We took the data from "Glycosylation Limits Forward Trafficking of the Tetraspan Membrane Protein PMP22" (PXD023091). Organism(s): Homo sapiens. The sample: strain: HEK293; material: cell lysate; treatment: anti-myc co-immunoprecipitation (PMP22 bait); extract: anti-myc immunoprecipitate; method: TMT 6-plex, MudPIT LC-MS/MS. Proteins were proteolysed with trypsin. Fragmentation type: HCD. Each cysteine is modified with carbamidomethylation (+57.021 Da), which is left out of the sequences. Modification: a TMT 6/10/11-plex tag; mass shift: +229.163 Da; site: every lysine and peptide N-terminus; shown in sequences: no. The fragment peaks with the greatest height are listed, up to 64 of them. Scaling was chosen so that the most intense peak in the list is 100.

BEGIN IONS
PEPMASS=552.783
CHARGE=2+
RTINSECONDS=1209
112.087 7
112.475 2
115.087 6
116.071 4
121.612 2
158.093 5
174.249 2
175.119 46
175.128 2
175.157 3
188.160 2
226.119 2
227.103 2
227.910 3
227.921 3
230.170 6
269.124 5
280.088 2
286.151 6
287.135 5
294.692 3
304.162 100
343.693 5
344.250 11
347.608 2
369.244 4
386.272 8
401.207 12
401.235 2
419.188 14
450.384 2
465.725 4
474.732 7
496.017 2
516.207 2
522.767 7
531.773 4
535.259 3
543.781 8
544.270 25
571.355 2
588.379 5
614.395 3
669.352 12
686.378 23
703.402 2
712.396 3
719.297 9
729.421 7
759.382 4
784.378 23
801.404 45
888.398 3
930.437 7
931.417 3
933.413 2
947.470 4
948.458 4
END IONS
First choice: RGGADDER - 0.98
PTMs: only the fixed ones
Chemical formula: C40[13C]4H74N15[15N]O17
Theoretical neutral mass: 1103.5522 Da
Explained intensity: 73%
Bonds covered: 5 of 7
Species: Homo sapiens
Precursor neutral mass: 1103.551 Da
Order not shown by the fragments: G2-A4
Matched peaks: y1 at 175.119, y2 at 304.162, y3 at 419.188, y7 at 719.297, b1 at 386.272, b4 at 571.355, b5 at 686.378, b5(2+) at 343.693, b6 at 801.404, b6(2+) at 401.207, b7(2+) at 465.725, y1-NH3 at 158.093, y2-H2O at 286.151, y2-NH3 at 287.135, y4-H2O at 516.207, b5-NH3 at 669.352, b6-NH3 at 784.378, prec-H2O(2+) at 543.781, prec-NH3(2+) at 544.270, R-NH3 immonium at 112.087, intact tag at 230.170